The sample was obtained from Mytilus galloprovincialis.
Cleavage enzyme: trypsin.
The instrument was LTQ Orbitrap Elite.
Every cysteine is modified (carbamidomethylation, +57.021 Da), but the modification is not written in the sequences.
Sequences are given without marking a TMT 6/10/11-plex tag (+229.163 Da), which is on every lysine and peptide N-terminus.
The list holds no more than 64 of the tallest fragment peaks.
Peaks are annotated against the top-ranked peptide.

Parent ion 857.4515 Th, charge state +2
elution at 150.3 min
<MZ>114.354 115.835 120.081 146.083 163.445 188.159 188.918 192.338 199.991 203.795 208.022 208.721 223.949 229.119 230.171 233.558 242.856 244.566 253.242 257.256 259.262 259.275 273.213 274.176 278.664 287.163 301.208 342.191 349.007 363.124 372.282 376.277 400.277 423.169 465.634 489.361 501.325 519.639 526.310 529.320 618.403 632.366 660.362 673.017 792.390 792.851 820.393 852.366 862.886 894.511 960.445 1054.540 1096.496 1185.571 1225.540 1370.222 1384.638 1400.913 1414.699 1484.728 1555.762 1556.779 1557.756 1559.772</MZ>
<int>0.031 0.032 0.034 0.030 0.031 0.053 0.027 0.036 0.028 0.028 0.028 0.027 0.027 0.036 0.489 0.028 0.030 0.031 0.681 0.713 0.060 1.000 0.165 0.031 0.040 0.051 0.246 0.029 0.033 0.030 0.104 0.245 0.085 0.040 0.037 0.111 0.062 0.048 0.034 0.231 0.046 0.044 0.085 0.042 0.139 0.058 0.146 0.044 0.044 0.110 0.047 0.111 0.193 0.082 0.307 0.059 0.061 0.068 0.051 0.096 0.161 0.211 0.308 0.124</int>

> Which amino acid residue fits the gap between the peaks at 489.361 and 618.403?
gap=129.042; residue=glutamate (E); residue mass=129.043

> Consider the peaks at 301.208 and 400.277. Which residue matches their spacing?
The difference is 99.069, which corresponds to valine (V), residue mass 99.068.

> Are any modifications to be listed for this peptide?
No reportable modification.

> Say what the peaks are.
376.277 y1; 489.361 y2; 618.403 y3; 894.511 y5; 1054.540 y6; 1185.571 y7; 301.208 b1; 400.277 b2; 529.320 b3; 660.362 b4; 820.393 b5; 1096.496 b7; 1225.540 b8; 273.213 a1; 372.282 a2; 501.325 a3; 632.366 a4; 792.390 a5; 120.081 Imm-F; 230.171 intact tag

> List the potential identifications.
1. AVEMCFEELK [0.99]

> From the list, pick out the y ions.
y1, y2, y3, y5, y6 and y7.

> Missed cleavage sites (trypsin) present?
None.